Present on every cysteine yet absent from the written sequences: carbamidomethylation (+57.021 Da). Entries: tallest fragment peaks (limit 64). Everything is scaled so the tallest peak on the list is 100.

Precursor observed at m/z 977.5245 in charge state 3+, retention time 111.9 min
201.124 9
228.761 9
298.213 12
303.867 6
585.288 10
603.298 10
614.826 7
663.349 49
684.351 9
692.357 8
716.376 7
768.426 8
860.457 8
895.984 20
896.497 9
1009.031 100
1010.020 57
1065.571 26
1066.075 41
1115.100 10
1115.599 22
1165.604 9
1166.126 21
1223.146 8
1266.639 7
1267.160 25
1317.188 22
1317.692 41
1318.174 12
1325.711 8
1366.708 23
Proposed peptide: VVVTSDTVIPEAPSPIPPPAQFEEVRR
Estimated confidence: strong
Mods: none | Formula: C132H212N34O41 | Monoisotopic mass: 2929.5549 Da | Precursor mass error: -1.1 ppm | Explained intensity: 72% | Protein match: Uncharacterized protein (CELE_W05B5.1, F5GUH2) | Organism: Caenorhabditis elegans | Stretches of unproven order: D6-T7, P10-E11, P13-S14, P15-I16, P18-R27
Interpreted peaks:
VT internal: 201.124
b3: 298.213
y10²⁺: 614.826
y11²⁺: 663.349
b7-H2O: 684.351
y13²⁺: 768.426
y15²⁺: 860.457
y16²⁺: 895.984
b9-H2O: 896.497
y18²⁺: 1009.031
y19²⁺: 1065.571
y19²⁺ iso1: 1066.075
y20²⁺: 1115.100
y20²⁺ iso1: 1115.599
y22²⁺: 1223.146
y23²⁺: 1266.639
y24²⁺: 1317.188
y24²⁺ iso1: 1317.692
y11: 1325.711
y25²⁺: 1366.708

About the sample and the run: Source species: Caenorhabditis elegans. Digestion: trypsin. How were the spectra acquired? On Q Exactive HF, using HCD.